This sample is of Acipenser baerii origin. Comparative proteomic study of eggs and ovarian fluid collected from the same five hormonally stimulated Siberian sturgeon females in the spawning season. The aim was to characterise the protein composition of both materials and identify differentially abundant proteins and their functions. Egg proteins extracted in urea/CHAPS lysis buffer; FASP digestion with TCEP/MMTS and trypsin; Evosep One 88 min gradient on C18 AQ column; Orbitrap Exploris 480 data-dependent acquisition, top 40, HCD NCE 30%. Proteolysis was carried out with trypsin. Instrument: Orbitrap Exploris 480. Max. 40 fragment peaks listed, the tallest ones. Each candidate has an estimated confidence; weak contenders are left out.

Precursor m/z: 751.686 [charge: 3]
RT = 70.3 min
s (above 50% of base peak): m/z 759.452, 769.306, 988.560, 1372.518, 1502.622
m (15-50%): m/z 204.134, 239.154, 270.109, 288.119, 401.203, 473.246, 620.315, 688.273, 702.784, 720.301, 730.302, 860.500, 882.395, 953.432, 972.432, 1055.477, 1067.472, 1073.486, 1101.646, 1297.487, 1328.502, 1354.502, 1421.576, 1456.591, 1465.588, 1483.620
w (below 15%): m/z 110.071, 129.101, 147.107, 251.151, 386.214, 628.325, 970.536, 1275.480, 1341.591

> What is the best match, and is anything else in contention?
HLYTLDGGDTINALC[+45.9877]FSPNR
Confidence: secure

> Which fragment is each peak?
mz,ion
769.306,y(6)
1073.486,b(10)
1067.472,y(9)
882.395,y(7)
1055.477,b(10)-18
620.315,y(5)
972.432,b(9)
953.432,y(8)
473.246,y(4)
251.151,b(2)
386.214,y(3)
110.071,immonium H

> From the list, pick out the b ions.
b2, b9 and b10.

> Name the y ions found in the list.
y3, y4, y5, y6, y7, y8 and y9.